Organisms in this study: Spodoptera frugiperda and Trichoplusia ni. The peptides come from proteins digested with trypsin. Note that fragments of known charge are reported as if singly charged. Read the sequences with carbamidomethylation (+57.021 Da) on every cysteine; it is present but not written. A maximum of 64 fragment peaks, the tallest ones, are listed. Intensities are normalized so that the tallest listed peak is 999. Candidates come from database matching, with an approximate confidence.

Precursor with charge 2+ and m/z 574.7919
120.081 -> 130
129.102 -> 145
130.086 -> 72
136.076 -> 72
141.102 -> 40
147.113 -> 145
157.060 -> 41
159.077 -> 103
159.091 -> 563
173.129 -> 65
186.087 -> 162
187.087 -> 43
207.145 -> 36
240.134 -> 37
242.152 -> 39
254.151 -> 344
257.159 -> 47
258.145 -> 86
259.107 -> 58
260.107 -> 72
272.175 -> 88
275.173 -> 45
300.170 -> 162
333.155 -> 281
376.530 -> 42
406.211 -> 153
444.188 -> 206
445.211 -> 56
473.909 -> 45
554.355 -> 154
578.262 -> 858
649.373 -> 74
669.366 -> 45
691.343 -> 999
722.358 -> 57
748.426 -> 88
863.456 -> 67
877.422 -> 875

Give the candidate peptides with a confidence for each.
ASLWLGDMQK (high)

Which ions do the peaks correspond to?
129.102 [y1-H2O], 130.086 [y1-NH3], 147.113 [y1], 159.077 [b2], 159.091 [imm. W], 254.151 [b3-H2O], 257.159 [y2-H2O], 258.145 [y2-NH3], 260.107 [int. MQ], 272.175 [int. LW-CO], 275.173 [y2], 300.170 [int. LW], 406.211 [y3], 578.262 [y5], 691.343 [y6], 877.422 [y7]

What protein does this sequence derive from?
Transportin-3 (LOC113497709, A0A7E5VXY6, Trichoplusia ni), residues 28 to 37.

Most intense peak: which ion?
At m/z 691.343: y6, corresponding to the last 6 residues (LGDMQK), charge 1+.